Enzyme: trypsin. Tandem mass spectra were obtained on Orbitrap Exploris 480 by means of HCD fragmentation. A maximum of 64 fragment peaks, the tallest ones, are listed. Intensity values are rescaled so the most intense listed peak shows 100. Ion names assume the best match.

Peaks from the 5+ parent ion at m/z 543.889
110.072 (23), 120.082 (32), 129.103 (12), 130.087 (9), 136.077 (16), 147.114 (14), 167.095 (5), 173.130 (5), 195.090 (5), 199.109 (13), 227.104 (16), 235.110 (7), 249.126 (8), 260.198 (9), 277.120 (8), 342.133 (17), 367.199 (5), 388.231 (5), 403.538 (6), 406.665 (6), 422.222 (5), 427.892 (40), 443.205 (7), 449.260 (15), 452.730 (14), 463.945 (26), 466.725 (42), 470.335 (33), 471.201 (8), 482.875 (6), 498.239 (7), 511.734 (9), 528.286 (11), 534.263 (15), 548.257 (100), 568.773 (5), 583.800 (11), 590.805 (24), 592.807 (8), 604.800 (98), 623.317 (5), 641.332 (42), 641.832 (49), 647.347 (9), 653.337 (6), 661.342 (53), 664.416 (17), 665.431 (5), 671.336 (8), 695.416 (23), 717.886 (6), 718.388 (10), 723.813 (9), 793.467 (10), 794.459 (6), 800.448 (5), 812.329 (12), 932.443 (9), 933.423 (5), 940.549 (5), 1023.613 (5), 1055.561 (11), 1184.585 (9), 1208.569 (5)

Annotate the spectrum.
147.114 (y1 +K), 260.198 (y2 +I), 470.335 (y4 +PL), 664.416 (y6 +GH), 793.467 (y7 +E), 940.549 (y8 +F), 1055.561 (y9 +D), 528.286 (y9(2+)), 1184.585 (y10 +E), 592.807 (y10(2+)), 641.332 (y11(2+) +P), 427.892 (y11(3+)), 277.120 (b2 +FE), 471.201 (b4 +GH), 932.443 (b8), 466.725 (b8(2+)), 548.257 (b9(2+) +Y), 1208.569 (b10 +L), 604.800 (b10(2+)), 403.538 (b10(3+)), 661.342 (b11(2+) +L), 717.886 (b12(2+) +L), 129.103 (y1-H2O), 130.087 (y1-NH3), 388.231 (y7-H2O(2+)), 583.800 (y10-H2O(2+)), 249.126 (a2), 443.205 (a4), 167.095 (int. GH-CO), 195.090 (int. GH), 199.109 (int. PE-CO), 227.104 (int. PE), 342.133 (int. PED), 110.072 (imm(H)), 120.082 (imm(F)), 136.077 (imm(Y)), 641.832 (y11(2+) iso1), 718.388 (b12(2+) iso1)

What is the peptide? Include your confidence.
FEGHPNLHYLLLPEDFEGHPLIK (confidence 0.99)